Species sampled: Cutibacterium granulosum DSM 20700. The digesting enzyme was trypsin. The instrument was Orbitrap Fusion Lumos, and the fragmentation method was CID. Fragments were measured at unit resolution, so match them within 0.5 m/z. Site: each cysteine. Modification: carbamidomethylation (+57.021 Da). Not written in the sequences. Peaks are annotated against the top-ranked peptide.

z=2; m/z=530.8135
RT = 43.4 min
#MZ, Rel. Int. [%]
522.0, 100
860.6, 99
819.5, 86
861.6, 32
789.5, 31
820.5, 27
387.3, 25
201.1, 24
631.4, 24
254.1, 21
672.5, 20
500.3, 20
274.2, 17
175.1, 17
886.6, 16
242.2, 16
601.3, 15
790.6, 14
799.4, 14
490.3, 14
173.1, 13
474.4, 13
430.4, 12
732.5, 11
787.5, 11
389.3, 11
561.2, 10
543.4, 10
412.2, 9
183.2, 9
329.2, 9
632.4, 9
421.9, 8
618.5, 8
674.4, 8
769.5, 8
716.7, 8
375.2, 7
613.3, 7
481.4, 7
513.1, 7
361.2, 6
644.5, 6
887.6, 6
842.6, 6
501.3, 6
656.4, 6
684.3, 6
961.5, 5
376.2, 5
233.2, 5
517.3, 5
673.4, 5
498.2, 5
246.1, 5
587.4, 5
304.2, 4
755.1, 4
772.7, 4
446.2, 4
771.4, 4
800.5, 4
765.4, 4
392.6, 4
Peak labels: y1 +R 175.1 | y2 +V 274.2 | y3 +L 387.3 | y4 +L 500.3 | y5 +M 631.4 | y6 +T 732.5 | y7 +G 789.5 | y8 +A 860.6 | y9 +T 961.5 | y9(2+) 481.4 | b2 +VT 201.1 | b4 +AG 329.2 | b5 +T 430.4 | b6 +M 561.2 | b7 +L 674.4 | b8 +L 787.5 | b9 +V 886.6 | y8-18 842.6 | b2-18 183.2 | b3-18 254.1 | b5-18 412.2 | b6-18 543.4 | b7-18 656.4 | b8-18 769.5 | a2 173.1 | prec-18(2+) 522.0 | y4+i 501.3 | y5+i 632.4 | y7+i 790.6 | y8+i 861.6 | b9+i 887.6
Peptide matches:
1. VTAGTMLLVR (prob. 99%)
Modifications: none
Error: +1.3 ppm
Matched intensity: 63%
Backbone bonds with an ion: 9 of 9
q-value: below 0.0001
Organism: Cutibacterium granulosum
Neutral mass: 1059.612 Da
Order not fixed by the main ion series: none